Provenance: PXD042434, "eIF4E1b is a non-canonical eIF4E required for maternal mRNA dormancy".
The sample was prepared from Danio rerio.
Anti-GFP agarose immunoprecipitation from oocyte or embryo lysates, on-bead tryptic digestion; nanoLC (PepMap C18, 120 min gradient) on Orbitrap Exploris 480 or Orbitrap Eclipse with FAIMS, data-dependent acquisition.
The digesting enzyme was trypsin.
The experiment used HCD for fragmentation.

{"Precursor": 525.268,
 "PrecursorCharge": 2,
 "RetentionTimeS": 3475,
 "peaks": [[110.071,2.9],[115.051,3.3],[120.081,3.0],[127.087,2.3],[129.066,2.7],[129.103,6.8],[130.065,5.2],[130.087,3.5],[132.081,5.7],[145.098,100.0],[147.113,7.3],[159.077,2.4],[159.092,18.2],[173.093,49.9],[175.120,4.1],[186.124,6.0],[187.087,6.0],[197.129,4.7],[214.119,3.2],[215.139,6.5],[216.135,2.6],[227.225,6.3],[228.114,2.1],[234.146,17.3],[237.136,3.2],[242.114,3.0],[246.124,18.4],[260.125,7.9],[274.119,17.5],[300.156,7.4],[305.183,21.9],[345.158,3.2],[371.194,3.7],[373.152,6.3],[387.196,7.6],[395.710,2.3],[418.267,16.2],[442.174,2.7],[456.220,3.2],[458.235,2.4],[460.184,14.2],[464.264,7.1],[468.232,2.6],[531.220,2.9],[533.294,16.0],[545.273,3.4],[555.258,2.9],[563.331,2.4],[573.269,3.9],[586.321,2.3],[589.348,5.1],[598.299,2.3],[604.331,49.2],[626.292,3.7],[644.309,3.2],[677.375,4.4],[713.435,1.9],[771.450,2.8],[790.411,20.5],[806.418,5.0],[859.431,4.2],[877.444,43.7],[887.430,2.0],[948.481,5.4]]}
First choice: TASWADIASK (confident, 99%)
Chemical formula: C46H72N12O16; Protein's organism: Danio rerio; Observed mass: 1048.521 Da; Order not fixed by the main ion series: none
Fragment matches: 147.113: y1; 234.146: y2; 305.183: y3; 418.267: y4; 533.294: y5; 604.331: y6; 790.411: y7; 395.710: y7^2+; 877.444: y8; 948.481: y9; 173.093: b2; 260.125: b3; 129.103: y1-H2O; 130.087: y1-NH3; 216.135: y2-H2O; 586.321: y6-H2O; 387.196: y7-NH3^2+; 859.431: y8-H2O; 242.114: b3-H2O; 145.098: a2; 159.077: int(AS); 246.124: int(SW-CO); 274.119: int(SW); 300.156: int(ADI); 345.158: int(ASW); 371.194: int(ADIA); 373.152: int(WAD); 460.184: int(SWAD); 159.092: imm(W)